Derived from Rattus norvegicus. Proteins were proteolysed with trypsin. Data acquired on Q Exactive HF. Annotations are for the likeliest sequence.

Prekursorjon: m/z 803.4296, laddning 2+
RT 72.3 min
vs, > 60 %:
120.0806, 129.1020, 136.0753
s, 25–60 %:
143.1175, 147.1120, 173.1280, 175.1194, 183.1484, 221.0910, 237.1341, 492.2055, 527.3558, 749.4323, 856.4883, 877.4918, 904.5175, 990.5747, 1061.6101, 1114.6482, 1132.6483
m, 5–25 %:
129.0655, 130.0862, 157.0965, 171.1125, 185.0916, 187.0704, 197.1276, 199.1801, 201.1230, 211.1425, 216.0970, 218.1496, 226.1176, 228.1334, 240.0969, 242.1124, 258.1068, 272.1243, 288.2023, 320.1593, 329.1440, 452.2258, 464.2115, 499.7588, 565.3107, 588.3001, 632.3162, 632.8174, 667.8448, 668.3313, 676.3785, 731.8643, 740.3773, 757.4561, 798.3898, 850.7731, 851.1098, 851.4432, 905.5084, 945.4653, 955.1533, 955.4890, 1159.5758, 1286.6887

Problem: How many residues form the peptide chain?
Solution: 15 residues.

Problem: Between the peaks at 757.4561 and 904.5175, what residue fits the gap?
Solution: That is a gap of 147.0614, so it matches phenylalanine (F) (residue mass 147.0684).

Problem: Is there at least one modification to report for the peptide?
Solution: No modifications to list.

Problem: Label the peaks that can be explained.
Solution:
147.1120	y(1) +K
218.1496	y(2) +A
527.3558	y(5) +PVI
757.4561	y(7) +TE
904.5175	y(8) +F
1114.6482	y(10) +PI
1286.6887	y(12) +GD
221.0910	b(2) +YG
320.1593	b(3) +V
492.2055	b(5) +GD
129.1020	y(1)-H2O
130.0862	y(1)-NH3
201.1230	y(2)-NH3
464.2115	a(5)
272.1243	internal-VGD
329.1440	internal-GVGD
588.3001	internal-PIFTE
120.0806	imm. F
136.0753	imm. Y

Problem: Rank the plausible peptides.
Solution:
#1 YGVGDPIFTEPVIAK | 99%

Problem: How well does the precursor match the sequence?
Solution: By calculation the m/z is 803.4298, which means an error of -0.2 ppm.

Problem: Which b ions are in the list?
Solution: b2, b3 and b5.